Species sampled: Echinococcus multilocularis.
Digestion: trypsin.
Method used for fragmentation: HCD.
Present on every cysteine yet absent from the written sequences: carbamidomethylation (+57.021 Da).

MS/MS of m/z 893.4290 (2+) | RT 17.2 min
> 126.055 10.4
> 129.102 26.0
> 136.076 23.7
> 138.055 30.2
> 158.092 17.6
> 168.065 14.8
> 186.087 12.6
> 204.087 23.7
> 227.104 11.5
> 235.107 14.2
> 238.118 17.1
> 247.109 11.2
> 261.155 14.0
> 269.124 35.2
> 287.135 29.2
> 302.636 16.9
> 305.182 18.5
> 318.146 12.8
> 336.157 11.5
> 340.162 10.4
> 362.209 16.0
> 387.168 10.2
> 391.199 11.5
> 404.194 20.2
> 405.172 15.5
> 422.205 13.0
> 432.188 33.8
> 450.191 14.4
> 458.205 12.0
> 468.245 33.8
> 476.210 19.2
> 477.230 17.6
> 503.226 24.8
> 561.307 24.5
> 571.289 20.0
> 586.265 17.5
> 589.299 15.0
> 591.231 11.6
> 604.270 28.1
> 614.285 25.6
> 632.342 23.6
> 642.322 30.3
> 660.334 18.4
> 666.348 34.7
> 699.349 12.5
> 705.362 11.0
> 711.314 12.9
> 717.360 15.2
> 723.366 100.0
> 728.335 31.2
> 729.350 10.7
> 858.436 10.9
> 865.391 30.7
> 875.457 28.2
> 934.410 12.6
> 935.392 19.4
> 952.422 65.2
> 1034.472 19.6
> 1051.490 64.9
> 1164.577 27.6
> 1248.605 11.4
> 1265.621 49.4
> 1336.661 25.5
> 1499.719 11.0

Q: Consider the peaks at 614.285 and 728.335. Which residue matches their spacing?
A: The spacing comes out at 114.050. That corresponds to asparagine (N), residue mass 114.043.

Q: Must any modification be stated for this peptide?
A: Nope.

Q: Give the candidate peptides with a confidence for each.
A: {"AGGTYATIVSHNHDTNK": "almost certain"}

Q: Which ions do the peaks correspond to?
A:
952.42: y8
1051.49: y9
1265.62: y11
269.12: b4-H2O
432.19: b5-H2O
728.34: y6
865.39: y7
287.14: b4
604.27: b7-H2O
1164.58: y10
129.10: y1-H2O
614.29: y5
1336.66: y12
503.23: b6-H2O
136.08: immonium Y
1034.47: y9-NH3
935.39: y8-NH3
477.23: y4
158.09: a3
717.36: b8-H2O
235.11: internal-YA
261.16: y2
318.15: internal-TYA-H2O
186.09: b3
934.41: y8-H2O
336.16: internal-TYA
1248.61: y11-NH3
1499.72: y13